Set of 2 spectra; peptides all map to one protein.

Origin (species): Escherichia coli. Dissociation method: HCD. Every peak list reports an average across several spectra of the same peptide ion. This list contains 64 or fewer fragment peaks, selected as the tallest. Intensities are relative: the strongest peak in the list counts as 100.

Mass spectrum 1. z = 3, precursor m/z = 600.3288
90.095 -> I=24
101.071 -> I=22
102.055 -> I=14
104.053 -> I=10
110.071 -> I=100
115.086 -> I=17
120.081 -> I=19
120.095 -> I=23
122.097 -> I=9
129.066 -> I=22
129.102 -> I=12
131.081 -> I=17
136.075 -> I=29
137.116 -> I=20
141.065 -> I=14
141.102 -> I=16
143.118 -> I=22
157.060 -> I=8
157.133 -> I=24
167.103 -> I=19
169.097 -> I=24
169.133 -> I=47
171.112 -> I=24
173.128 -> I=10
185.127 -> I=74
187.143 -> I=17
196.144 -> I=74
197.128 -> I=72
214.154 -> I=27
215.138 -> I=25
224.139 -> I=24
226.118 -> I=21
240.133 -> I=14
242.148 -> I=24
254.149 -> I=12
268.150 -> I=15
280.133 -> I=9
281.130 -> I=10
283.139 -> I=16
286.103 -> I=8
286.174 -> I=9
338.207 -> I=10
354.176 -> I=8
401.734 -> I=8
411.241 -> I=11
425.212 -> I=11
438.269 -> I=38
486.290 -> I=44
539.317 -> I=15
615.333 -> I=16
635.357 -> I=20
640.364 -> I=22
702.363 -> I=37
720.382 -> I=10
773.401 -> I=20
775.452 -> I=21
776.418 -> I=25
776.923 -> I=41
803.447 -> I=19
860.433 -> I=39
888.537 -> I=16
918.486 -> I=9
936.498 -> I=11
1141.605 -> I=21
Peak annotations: 101.071 is a1, 102.055 is Imm-E, 104.053 is Imm-M, 185.127 is y1, 214.154 is a2, 224.139 is b2-H2O, 242.148 is b2, 286.174 is y2, 338.207 is b3-NH3, 438.269 is b4-CH4SO, 486.290 is y4, 615.333 is y5, 640.364 is b5-H2O, 702.363 is y6, 773.401 is y7, 860.433 is y8, 1141.605 is y11
Shortlist:
  QLLM(ox)RPAISASESITR(+10) (confidence 99%)

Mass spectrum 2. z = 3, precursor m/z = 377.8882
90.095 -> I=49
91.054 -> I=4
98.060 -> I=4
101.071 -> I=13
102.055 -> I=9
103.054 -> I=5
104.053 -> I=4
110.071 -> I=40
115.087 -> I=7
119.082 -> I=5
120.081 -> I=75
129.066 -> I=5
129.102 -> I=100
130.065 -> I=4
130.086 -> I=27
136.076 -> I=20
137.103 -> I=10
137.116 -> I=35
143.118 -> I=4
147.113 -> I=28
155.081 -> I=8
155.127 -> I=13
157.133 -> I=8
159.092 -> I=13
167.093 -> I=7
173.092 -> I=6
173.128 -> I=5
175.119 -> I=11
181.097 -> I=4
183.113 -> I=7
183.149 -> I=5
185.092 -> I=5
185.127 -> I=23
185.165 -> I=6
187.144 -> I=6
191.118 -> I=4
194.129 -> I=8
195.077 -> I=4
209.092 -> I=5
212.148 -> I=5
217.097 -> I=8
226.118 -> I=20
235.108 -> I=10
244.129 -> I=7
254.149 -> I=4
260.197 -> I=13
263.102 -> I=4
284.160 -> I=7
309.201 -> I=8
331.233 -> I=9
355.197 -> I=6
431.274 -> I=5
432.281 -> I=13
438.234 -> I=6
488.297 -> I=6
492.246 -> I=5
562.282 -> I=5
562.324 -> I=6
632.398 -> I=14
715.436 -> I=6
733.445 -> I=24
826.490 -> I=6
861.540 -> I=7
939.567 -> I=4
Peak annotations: 120.081 is Imm-F, 129.102 is y1-H2O, 130.086 is y1-NH3, 147.113 is y1, 235.108 is a2, 260.197 is y2, 263.102 is b2, 331.233 is y3, 432.281 is y4, 632.398 is y6, 715.436 is y7-H2O, 733.445 is y7
Shortlist:
  FDK(+8)TTVTALK (confidence 99%)

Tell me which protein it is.
Histidinol dehydrogenase (hisD, P06988).

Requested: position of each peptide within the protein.
QLLMRPAISASESITR (19-34), FDKTTVTALK (58-67).

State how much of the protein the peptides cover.
Sequence coverage: 26/434 residues, 6%.